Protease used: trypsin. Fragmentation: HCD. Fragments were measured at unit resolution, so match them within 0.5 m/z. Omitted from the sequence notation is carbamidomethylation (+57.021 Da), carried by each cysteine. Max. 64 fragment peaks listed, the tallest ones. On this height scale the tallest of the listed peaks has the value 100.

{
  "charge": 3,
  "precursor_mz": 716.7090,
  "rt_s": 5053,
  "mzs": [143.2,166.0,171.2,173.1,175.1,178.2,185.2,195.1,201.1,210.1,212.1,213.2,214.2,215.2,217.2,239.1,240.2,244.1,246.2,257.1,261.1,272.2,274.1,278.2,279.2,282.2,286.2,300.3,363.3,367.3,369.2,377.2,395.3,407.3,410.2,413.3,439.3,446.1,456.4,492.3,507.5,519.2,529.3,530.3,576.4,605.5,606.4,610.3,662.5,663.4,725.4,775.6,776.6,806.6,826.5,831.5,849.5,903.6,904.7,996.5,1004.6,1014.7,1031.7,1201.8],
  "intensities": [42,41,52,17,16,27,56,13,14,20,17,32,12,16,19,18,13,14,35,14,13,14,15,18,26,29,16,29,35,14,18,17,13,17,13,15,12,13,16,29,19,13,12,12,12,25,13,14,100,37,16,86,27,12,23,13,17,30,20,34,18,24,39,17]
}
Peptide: LVSIYNEQGIQQIGLEMGR
Match confidence: 99%
Next best: none found
PTMs: none
Formula: C93H154N26O30S
Calculated monoisotopic mass: 2147.1045 Da
Explained intensity: 43%
Observed mass: 2147.105 Da
Fragment annotation: y_1 175.1 | a_2 185.2 | b_2 213.2 | b_3 300.3 | y_3 363.3 | b_4 413.3 | y_4 492.3 | b_5 576.4 | y_5 605.5 | y_6 662.5 | y_6 isotope 663.4 | y_7 775.6 | y_7 isotope 776.6 | y_8 903.6 | y_8 isotope 904.7 | b_9 1004.6 | y_9-NH3 1014.7 | y_9 1031.7 | y_11 1201.8